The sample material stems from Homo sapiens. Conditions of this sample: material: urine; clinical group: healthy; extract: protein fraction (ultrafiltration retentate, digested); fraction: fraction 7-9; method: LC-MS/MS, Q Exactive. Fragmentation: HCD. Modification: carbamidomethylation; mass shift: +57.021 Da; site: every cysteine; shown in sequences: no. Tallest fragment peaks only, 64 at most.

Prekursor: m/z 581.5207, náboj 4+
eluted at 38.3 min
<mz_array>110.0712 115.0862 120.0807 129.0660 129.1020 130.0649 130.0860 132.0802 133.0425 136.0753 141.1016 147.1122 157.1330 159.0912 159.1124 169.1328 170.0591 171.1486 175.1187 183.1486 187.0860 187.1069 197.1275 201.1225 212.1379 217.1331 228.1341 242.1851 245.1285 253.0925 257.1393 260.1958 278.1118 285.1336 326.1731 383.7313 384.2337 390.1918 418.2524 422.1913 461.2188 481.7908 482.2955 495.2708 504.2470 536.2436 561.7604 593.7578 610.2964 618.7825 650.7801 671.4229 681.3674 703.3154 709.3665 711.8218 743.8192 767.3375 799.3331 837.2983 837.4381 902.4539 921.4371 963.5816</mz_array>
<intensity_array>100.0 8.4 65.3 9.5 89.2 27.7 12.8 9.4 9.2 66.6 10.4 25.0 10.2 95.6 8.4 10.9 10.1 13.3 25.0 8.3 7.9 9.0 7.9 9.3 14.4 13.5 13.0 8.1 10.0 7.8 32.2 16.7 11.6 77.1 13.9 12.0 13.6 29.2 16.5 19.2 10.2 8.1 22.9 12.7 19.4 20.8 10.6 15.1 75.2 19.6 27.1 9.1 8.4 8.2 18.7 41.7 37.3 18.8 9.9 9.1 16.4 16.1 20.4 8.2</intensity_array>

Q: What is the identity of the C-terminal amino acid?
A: R = arginine.

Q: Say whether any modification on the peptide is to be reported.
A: Yes. Modification entry: oxidation on M14.

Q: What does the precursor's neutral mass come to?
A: 2322.054 Da, i.e. (m/z − 1.00728) × 4.

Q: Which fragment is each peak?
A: H immonium at 110.0712; W immonium at 159.0912; b2+ at 285.1336; b5+ at 610.2964; Y immonium at 136.0753; F immonium at 120.0807; y11-CH4SO++ at 711.8218; y11++ at 743.8192; a2+ at 257.1393; y6-CH4SO++ at 390.1918; y10++ at 650.7801; y1+ at 175.1187; y8++ at 536.2436; y10-CH4SO++ at 618.7825; y8-CH4SO++ at 504.2470; y6++ at 422.1913; b6+ at 709.3665; y3+ at 418.2524; y9++ at 593.7578; internal FP-CO at 217.1331; internal VQ at 228.1341; b4+ at 495.2708; y9-CH4SO++ at 561.7604; internal FP at 245.1285; y12-NH3++ at 799.3331; a6+ at 681.3674

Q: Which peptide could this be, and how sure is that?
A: {"HFPLDVQWNDLDYM[Oxidation]DSRR": "99%"}